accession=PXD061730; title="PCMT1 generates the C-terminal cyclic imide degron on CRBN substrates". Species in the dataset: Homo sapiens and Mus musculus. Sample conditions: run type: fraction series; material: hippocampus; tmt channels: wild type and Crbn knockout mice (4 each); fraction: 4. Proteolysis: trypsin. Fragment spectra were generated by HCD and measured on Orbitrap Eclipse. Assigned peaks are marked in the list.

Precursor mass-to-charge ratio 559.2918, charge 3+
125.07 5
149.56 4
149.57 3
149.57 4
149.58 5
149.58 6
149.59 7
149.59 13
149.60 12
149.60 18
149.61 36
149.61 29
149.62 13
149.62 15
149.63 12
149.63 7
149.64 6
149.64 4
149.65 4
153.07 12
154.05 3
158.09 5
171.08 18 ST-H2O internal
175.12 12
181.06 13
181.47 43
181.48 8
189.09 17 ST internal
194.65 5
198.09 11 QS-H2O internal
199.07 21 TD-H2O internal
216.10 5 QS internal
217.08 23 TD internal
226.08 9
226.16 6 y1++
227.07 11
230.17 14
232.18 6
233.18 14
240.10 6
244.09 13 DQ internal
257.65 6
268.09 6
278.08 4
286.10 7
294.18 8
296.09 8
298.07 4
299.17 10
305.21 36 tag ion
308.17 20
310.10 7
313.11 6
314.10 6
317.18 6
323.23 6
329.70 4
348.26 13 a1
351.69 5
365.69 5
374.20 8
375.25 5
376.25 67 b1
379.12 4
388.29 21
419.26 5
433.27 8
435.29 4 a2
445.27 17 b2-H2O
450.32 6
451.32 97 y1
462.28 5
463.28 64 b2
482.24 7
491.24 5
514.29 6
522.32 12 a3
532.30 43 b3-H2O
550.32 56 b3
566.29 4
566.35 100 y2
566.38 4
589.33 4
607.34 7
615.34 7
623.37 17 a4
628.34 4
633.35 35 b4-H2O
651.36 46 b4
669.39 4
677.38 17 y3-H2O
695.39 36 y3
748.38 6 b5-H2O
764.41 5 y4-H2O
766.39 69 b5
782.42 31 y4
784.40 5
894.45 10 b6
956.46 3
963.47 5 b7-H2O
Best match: [+304.2071]-ASSTDQSEDK[+304.2071], probability 99%
Elemental formula: C56[13C]14H116N14[15N]4O28
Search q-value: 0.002
Precursor neutral mass: 1674.854 Da
Specificity: one end was not made by the enzyme
Order not fixed by the main ion series: none